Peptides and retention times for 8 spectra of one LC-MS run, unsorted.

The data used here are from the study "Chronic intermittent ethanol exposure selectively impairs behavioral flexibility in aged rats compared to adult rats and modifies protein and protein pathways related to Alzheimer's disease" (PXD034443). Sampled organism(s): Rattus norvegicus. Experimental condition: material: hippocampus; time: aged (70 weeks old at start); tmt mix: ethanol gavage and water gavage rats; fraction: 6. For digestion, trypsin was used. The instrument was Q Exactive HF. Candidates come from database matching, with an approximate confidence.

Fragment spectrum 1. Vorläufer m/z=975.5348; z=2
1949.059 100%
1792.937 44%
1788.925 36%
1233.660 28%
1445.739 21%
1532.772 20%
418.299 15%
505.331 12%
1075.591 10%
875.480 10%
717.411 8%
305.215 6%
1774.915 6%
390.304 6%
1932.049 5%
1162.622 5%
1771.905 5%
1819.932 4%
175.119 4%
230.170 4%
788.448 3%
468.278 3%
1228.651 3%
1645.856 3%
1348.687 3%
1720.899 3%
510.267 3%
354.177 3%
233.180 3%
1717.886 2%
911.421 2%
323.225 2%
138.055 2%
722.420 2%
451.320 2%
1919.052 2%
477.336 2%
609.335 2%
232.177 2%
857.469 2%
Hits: {"(tmtpro)-LSPDASPQQLVSTFR": "99%"}
Fragment ions: {"175.12": "y1", "305.22": "whole tag", "354.18": "int(PQQ)", "390.30": "a1", "418.30": "b1", "477.34": "a2", "505.33": "b2", "510.27": "y4", "609.34": "y5", "717.41": "b4", "722.42": "y6", "788.45": "b5", "857.47": "b6-H2O", "875.48": "b6", "1075.59": "y9", "1162.62": "y10", "1228.65": "b9", "1233.66": "y11", "1348.69": "y12", "1445.74": "y13", "1532.77": "y14"}
Elution time: 79.2 minutes

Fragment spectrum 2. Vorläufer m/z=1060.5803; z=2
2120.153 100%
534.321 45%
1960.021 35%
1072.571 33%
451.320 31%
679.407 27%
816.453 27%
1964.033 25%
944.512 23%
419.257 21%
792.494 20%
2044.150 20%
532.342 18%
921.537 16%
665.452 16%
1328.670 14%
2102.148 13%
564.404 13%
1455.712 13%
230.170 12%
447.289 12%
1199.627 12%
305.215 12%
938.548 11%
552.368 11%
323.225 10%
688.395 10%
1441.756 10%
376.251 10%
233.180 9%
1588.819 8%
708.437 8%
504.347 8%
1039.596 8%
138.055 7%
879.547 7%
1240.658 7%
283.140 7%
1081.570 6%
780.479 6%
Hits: {"(tmtpro)-NIFIEC(cam)TGTDLTK(tmtpro)": "99%"}
Fragment ions: {"305.22": "whole tag", "419.26": "b1", "451.32": "y1", "504.35": "a2", "532.34": "b2", "552.37": "y2", "665.45": "y3", "679.41": "b3", "780.48": "y4", "792.49": "b4", "921.54": "b5", "938.55": "y6", "1039.60": "y7", "1081.57": "b6", "1199.63": "y8", "1328.67": "y9", "1441.76": "y10", "1455.71": "b10", "1588.82": "y11", "2120.15": "prec"}
Elution time: 77.6 minutes

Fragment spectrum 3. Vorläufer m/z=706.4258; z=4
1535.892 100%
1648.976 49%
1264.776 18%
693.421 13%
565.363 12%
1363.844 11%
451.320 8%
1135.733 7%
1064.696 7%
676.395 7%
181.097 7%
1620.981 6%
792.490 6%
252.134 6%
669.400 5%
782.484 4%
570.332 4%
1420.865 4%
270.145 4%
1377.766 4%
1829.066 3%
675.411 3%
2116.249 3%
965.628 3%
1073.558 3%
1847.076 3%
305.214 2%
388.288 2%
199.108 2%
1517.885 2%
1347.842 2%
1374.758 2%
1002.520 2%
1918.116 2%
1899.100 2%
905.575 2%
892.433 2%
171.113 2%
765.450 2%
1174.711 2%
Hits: {"(tmtpro)-EK(tmtpro)VVAEVGDIPTALVQNK(tmtpro)": "99%"}
Fragment ions: {"171.11": "int(VA)", "181.10": "int(PT-H2O)", "199.11": "int(PT)", "252.13": "int(PTA-H2O)", "270.15": "int(PTA)", "305.21": "whole tag", "451.32": "y1", "565.36": "y2", "675.41": "y3-H2O", "676.40": "y3-NH3", "693.42": "y3", "792.49": "y4", "905.58": "y5", "965.63": "b3", "1064.70": "b4", "1135.73": "b5", "1174.71": "y8", "1264.78": "b6", "1363.84": "b7", "1420.87": "b8", "1517.89": "b9-H2O", "1535.89": "b9", "1620.98": "a10", "1648.98": "b10", "1829.07": "b12-H2O", "1847.08": "b12", "1918.12": "b13"}
Probable second peptide in the scan: (tmtpro)-HQVLFIADEIQTGLAR [z=3] - b2 570.33, b3 669.40, b4 782.48, y9 1002.52, y10 1073.56
Elution time: 79.0 minutes

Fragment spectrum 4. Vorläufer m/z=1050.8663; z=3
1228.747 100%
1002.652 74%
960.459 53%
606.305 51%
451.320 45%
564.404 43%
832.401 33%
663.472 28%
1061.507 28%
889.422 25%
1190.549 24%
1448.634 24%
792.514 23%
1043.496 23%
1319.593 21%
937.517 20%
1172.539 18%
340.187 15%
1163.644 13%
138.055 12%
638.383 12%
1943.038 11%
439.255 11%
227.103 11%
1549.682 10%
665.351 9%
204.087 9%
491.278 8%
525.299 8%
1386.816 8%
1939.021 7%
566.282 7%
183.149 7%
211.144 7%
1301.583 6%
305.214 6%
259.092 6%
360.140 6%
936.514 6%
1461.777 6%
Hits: {"(tmtpro)-ADDPEGATEEETGGTSAPEPLEVIK(tmtpro)": "99%"}
Fragment ions: {"183.15": "int(PL-CO)", "211.14": "int(PL)", "227.10": "int(PE)", "259.09": "int(EE)", "305.21": "whole tag", "340.19": "int(EPL)", "360.14": "int(TEE)", "439.26": "int(PLEV)", "451.32": "y1", "491.28": "b2", "564.40": "y2", "566.28": "int(PEPLE)", "606.31": "b3", "663.47": "y3", "665.35": "int(PEPLEV)", "792.51": "y4", "832.40": "b5", "889.42": "b6", "960.46": "b7", "1002.65": "y6", "1043.50": "b8-H2O", "1061.51": "b8", "1172.54": "b9-H2O", "1190.55": "b9", "1228.75": "y8", "1301.58": "b10-H2O", "1319.59": "b10", "1386.82": "y10", "1448.63": "b11", "1549.68": "b12", "1943.04": "y16-H2O"}
Elution time: 76.3 minutes

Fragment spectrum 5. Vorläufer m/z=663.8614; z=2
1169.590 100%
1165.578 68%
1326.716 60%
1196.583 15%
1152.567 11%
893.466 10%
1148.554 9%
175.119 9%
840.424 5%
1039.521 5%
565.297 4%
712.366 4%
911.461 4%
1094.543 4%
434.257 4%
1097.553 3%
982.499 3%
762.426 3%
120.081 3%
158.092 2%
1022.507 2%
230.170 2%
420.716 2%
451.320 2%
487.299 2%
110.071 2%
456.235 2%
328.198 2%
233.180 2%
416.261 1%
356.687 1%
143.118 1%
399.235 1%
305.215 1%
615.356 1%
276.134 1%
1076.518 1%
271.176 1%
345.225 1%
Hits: {"(tmtpro)-EMFQAAGIR": "99%"}
Fragment ions: {"120.08": "F immonium", "158.09": "y1-NH3", "175.12": "y1", "271.18": "y2-NH3", "305.22": "whole tag", "328.20": "y3-NH3", "345.23": "y3", "399.24": "y4-NH3", "416.26": "y4", "434.26": "b1", "487.30": "y5", "565.30": "b2", "615.36": "y6", "712.37": "b3", "762.43": "y7", "840.42": "b4", "893.47": "y8", "911.46": "b5", "982.50": "b6", "1039.52": "b7", "1326.72": "prec"}
Elution time: 57.4 minutes

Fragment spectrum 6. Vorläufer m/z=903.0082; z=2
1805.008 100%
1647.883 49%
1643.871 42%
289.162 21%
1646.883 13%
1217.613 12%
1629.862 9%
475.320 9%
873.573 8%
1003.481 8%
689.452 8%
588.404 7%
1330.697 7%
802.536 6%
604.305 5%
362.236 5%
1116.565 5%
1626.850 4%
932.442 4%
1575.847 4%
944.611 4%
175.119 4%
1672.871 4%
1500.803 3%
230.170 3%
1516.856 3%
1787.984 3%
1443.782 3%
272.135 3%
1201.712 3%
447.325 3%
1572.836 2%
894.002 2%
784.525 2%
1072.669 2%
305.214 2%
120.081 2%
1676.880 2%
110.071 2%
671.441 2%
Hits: {"(tmtpro)-GLITIAAQELSDNR": "99%"}
Fragment ions: {"175.12": "y1", "272.14": "y2-NH3", "289.16": "y2", "305.21": "whole tag", "362.24": "b1", "447.33": "a2", "475.32": "b2", "588.40": "b3", "604.31": "y5", "671.44": "b4-H2O", "689.45": "b4", "784.53": "b5-H2O", "802.54": "b5", "873.57": "b6", "894.00": "prec-H2O 2+", "932.44": "y8", "944.61": "b7", "1003.48": "y9", "1072.67": "b8", "1116.57": "y10", "1201.71": "b9", "1217.61": "y11", "1330.70": "y12", "1443.78": "y13", "1516.86": "b12", "1805.01": "prec"}
Elution time: 86.0 minutes

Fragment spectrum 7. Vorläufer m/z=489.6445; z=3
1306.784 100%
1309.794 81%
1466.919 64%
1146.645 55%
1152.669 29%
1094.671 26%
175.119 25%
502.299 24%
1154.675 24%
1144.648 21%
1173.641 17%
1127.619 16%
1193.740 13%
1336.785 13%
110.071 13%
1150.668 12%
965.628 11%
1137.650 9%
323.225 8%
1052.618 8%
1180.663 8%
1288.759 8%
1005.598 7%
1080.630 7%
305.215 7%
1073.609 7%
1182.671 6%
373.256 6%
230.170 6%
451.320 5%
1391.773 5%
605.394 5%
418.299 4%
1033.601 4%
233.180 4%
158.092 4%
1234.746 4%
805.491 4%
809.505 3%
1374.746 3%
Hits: {"(tmtpro)-LK(tmtpro)DEVVR": "99%"}
Fragment ions: {"158.09": "y1-NH3", "175.12": "y1", "305.22": "whole tag", "373.26": "y3", "418.30": "b1", "502.30": "y4", "965.63": "b3", "1094.67": "b4", "1193.74": "b5", "1466.92": "prec"}
Elution time: 39.9 minutes

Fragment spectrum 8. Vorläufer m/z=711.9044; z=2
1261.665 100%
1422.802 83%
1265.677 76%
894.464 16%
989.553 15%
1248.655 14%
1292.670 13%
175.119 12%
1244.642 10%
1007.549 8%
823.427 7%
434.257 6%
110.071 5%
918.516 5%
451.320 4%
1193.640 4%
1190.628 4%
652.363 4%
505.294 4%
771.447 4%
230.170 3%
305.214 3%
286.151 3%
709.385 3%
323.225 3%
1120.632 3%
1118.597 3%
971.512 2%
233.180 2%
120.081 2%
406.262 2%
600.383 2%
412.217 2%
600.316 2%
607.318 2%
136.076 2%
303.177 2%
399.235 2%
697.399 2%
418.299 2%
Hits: {"(tmtpro)-EAFGNALLQR": "99%"}
Fragment ions: {"120.08": "F immonium", "175.12": "y1", "286.15": "y2-NH3", "303.18": "y2", "305.21": "whole tag", "399.24": "y3-NH3", "406.26": "a1", "434.26": "b1", "505.29": "b2", "600.38": "y5", "652.36": "b3", "697.40": "y6-NH3", "709.39": "b4", "771.45": "y7", "823.43": "b5", "894.46": "b6", "918.52": "y8", "989.55": "y9", "1007.55": "b7", "1120.63": "b8", "1422.80": "prec"}
Elution time: 61.3 minutes